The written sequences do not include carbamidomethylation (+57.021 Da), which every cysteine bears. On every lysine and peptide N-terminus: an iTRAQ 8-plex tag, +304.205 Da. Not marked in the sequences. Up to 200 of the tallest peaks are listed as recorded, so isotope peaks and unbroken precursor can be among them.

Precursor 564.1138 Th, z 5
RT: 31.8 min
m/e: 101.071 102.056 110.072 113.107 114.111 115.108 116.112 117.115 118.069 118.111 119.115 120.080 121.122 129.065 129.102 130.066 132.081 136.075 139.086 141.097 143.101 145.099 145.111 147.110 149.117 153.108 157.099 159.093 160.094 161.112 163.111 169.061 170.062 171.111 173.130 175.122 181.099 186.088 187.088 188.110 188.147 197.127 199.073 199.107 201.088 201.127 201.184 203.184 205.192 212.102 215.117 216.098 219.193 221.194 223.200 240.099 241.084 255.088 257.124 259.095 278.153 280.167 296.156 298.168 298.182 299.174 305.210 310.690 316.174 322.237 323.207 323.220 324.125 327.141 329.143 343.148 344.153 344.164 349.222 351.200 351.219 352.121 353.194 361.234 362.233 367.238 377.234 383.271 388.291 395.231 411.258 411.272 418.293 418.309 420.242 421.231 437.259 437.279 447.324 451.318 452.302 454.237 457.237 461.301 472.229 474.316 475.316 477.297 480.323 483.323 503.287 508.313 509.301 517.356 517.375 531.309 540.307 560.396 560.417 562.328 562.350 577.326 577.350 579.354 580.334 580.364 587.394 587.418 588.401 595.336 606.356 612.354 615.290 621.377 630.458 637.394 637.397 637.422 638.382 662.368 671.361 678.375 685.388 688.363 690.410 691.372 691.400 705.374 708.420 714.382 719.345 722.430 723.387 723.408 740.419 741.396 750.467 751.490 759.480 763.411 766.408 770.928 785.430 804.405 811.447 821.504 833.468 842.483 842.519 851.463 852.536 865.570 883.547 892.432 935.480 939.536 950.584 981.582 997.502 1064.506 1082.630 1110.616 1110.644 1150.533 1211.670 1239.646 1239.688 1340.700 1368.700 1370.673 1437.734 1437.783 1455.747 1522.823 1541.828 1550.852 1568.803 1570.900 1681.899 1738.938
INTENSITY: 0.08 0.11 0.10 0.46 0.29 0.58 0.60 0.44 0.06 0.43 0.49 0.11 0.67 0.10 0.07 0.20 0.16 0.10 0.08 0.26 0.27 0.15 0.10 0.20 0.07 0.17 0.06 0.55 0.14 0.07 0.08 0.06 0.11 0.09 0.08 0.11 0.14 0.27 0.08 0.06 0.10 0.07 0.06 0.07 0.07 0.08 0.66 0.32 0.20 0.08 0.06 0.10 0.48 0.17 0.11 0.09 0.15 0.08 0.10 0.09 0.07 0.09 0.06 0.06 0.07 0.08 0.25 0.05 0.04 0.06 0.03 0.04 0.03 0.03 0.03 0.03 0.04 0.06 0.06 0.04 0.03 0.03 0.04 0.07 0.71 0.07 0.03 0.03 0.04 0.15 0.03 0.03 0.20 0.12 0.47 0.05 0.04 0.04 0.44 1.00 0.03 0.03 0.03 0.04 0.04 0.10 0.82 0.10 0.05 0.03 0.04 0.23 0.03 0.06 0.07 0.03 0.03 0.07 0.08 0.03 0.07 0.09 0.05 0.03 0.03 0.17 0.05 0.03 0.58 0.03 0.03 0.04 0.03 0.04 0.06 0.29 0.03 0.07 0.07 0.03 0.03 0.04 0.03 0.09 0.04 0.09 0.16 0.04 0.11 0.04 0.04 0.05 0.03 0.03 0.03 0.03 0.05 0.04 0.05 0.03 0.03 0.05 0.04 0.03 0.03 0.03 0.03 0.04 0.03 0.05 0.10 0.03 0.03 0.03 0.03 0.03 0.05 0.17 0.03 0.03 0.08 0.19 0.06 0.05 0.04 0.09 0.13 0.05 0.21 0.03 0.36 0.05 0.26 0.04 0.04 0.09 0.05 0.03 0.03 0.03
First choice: DKEEEESLLGQAEIWK 0.99
PTMs: only the fixed ones
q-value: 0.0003
Protein match: O-methyltransferase domain-containing protein (Ahy_B08g093550, A0A444Y6D7)
Position in protein: 86-101
Protein's organism: Arachis hypogaea
Neutral mass: 2815.533 Da
Residues whose order the peaks leave open: Q11-E13
Peaks accounted for: 101.071 Q immonium | 102.056 E immonium | 113.107 tag reporter | 114.111 tag reporter | 115.108 tag reporter | 116.112 tag reporter | 117.115 tag reporter | 118.111 tag reporter | 119.115 tag reporter | 121.122 tag reporter | 159.093 W immonium | 160.094 W immonium 13C | 257.124 int. GQA | 299.174 int. LGQ | 305.210 cleaved tag | 310.690 y(2)-NH3^2+ | 329.143 int. QAE | 420.242 b(1) | 451.318 y(1) | 531.309 y(6)-NH3^2+ | 637.394 y(2) | 750.467 y(3) | 852.536 b(2) | 981.582 b(3) | 1082.630 a(4) | 1110.616 b(4) | 1211.670 a(5) | 1239.688 b(5) | 1368.700 b(6) | 1437.734 b(7)-H2O | 1455.747 b(7) | 1568.803 b(8) | 1681.899 b(9) | 1738.938 b(10)

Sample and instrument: Species of origin: Arachis hypogaea. Experimental condition: run type: fraction series; material: shell; extract: high-pH reversed-phase peptide fraction; itraq channels: mixed treatment conditions. The digestion used trypsin. What were the spectra measured on? TripleTOF 5600.